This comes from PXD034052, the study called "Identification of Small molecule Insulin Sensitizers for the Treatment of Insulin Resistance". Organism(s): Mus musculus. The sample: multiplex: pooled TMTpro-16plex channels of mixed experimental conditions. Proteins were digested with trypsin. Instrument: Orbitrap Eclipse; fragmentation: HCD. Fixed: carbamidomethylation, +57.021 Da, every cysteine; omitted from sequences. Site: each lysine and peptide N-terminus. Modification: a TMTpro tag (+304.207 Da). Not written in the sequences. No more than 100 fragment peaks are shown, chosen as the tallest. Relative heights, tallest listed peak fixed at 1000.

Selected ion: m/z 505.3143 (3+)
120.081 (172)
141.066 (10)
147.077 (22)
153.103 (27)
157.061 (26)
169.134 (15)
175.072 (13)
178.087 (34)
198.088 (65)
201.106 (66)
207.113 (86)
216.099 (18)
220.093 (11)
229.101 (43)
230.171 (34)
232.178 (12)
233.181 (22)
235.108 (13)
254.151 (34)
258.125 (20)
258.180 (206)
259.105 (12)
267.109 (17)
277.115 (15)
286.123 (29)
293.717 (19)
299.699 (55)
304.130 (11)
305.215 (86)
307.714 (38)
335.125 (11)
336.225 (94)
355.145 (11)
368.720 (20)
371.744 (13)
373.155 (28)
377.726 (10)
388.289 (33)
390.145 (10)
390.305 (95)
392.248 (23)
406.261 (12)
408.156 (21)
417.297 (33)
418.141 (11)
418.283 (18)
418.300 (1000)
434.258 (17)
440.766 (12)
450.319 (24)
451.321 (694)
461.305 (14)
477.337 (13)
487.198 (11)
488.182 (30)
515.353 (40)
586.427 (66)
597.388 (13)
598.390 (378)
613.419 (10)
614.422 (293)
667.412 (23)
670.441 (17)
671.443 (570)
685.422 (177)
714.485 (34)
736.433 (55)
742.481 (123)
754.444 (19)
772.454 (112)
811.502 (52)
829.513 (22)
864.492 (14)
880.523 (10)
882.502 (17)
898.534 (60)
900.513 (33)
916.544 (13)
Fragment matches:
451.321  y1+
598.390  y2+
299.699  y2++
685.422  y3+
772.454  y4+
900.513  y6+
418.300  b1+
515.353  b2+
614.422  b3+
671.443  b4+
742.481  b5+
829.513  b6+
916.544  b7+
667.412  y3-H2O+
754.444  y4-H2O+
377.726  y4-H2O++
882.502  y6-H2O+
811.502  b6-H2O+
898.534  b7-H2O+
390.305  a1+
586.427  a3+
714.485  a5+
147.077  internal-SS-CO
157.061  internal-SS-H2O
175.072  internal-SS
198.088  internal-GAS-H2O
207.113  internal-SF-CO
216.099  internal-GAS
235.108  internal-SF
254.151  internal-PVG
120.081  F immonium
305.215  intact tag
Interpretation: LPVGASSFK [very strong, 99%]
Monoisotopic mass: 1512.9161 Da | Explained intensity: 78% | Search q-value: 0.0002 | Peptide ends: one end was not made by the enzyme | Order taken from the database: none